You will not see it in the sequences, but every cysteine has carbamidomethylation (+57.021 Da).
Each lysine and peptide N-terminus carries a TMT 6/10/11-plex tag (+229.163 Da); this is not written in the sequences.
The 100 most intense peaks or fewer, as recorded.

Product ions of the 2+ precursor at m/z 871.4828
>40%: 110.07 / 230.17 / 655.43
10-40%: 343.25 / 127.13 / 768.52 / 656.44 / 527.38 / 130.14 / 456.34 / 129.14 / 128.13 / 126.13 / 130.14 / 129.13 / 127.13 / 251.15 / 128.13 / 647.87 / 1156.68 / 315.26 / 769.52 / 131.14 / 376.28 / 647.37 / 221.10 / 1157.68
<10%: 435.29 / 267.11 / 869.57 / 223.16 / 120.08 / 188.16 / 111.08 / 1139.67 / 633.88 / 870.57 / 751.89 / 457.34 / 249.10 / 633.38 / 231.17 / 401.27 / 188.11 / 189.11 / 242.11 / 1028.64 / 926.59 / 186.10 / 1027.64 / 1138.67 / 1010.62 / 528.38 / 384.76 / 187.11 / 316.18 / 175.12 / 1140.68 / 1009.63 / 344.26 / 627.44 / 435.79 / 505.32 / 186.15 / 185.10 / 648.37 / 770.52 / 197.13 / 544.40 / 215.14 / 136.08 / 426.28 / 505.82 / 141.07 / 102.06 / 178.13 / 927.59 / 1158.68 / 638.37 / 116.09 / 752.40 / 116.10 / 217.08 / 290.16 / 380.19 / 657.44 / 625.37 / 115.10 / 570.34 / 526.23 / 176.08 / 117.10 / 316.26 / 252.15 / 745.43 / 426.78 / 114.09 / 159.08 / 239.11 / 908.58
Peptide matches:
- ILAQITGTEHLTES, 0.99
Calculated monoisotopic mass: 1740.9461 Da
Error: +2.9 ppm
Share of listed intensity explained: 80%
Cleavages seen: 10 of 13
Source protein: PDZ and LIM domain protein 5 (Pdlim5, Q8CI51)
Termini: one end was not made by the enzyme
Fragment annotation:
* 102.06 = immonium E
* 110.07 = immonium H
* 111.08 = immonium H isotope
* 126.13 = reporter
* 127.13 = reporter
* 127.13 = reporter
* 128.13 = reporter
* 128.13 = reporter
* 129.13 = reporter
* 129.14 = reporter
* 130.14 = reporter
* 130.14 = reporter
* 131.14 = reporter
* 141.07 = internal TG-H2O
* 159.08 = internal TG
* 197.13 = internal IT-H2O
* 215.14 = internal IT
* 217.08 = y2-H2O
* 223.16 = internal HL-CO
* 230.17 = cleaved tag
* 231.17 = cleaved tag isotope
* 239.11 = internal EH-CO
* 249.10 = internal EH-H2O
* 251.15 = internal HL
* 252.15 = internal HL isotope
* 267.11 = internal EH
* 315.26 = a1
* 316.26 = a1 isotope
* 343.25 = b1
* 344.26 = b1 isotope
* 380.19 = internal EHL
* 456.34 = b2
* 457.34 = b2 isotope
* 527.38 = b3
* 528.38 = b3 isotope
* 627.44 = a4
* 638.37 = b10-H2O²⁺
* 647.37 = b10²⁺
* 647.87 = b10²⁺ isotope
* 648.37 = b10²⁺ 2nd isotope
* 655.43 = b4
* 656.44 = b4 isotope
* 657.44 = b4 2nd isotope
* 745.43 = b12-H2O²⁺
* 768.52 = b5
* 769.52 = b5 isotope
* 770.52 = b5 2nd isotope
* 869.57 = b6
* 870.57 = b6 isotope
* 908.58 = b7-H2O
* 926.59 = b7
* 927.59 = b7 isotope
* 1009.63 = b8-H2O
* 1010.62 = b8-H2O isotope
* 1027.64 = b8
* 1028.64 = b8 isotope
* 1138.67 = b9-H2O
* 1139.67 = b9-H2O isotope
* 1140.68 = b9-H2O 2nd isotope
* 1156.68 = b9
* 1157.68 = b9 isotope
* 1158.68 = b9 2nd isotope

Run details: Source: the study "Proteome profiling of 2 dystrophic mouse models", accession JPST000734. Taxonomy: Mus musculus. Recorded for this sample: strain: C57BL/6 background; material: tibialis anterior muscle; health: mixed: healthy and Duchenne muscular dystrophy models; time: 80 weeks of age; multiplexed genotypes: wild type, mdx, mdx52 (3 mice each); fraction: IEF fraction 49. Peptides were generated by digestion with trypsin. The spectra come from Q Exactive, and fragmentation was by HCD.